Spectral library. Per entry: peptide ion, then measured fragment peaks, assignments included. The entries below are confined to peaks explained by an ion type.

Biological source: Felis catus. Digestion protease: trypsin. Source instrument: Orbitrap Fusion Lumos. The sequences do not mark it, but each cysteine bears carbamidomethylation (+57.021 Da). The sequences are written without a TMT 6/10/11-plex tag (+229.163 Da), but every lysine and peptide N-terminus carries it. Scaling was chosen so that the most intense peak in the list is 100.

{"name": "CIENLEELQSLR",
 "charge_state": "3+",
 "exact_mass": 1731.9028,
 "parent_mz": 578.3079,
 "ions": {"101.071": [8, "imm. Q"], "102.055": [21, "imm. E"], "175.119": [20, "y1+"], "183.113": [7, "int(SL-H2O)"], "201.123": [7, "int(SL)"], "230.170": [53, "cleaved tag"], "243.134": [7, "int(IE)"], "375.236": [18, "y3+"], "390.202": [21, "b1+"], "475.290": [8, "a2+"], "486.269": [9, "y4-NH3+"], "503.289": [65, "b2+"], "616.378": [30, "y5+"], "632.328": [45, "b3+"], "745.421": [48, "y6+"], "746.371": [100, "b4+"], "859.454": [21, "b5+"], "874.464": [37, "y7+"], "988.492": [11, "b6+"], "1117.547": [14, "b7+"]}}
Posterior probability: 0.99

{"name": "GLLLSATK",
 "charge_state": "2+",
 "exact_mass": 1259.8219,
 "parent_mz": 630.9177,
 "ions": {"230.170": [100, "cleaved tag"], "287.191": [15, "b1+"], "372.281": [11, "a2+"], "376.276": [71, "y1+"], "400.276": [35, "b2+"], "513.360": [34, "b3+"], "548.361": [19, "y3+"], "621.916": [12, "parent-H2O++"], "626.445": [38, "b4+"], "635.392": [47, "y4+"], "713.477": [15, "b5+"], "748.478": [24, "y5+"], "861.561": [16, "y6+"], "885.565": [15, "b7+"]}}
Posterior probability: 0.98

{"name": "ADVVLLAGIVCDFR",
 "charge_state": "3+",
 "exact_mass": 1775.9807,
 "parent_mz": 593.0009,
 "ions": {"120.081": [100, "imm. F"], "175.118": [12, "y1+"], "230.170": [29, "cleaved tag"], "322.187": [28, "y2+"], "515.303": [27, "b3+"], "614.371": [56, "b4+"], "696.313": [25, "y5+"], "727.456": [65, "b5+"], "809.401": [15, "y6+"], "866.417": [38, "y7+"], "937.451": [20, "y8+"], "968.606": [17, "b8+"]}}
Posterior probability: 0.99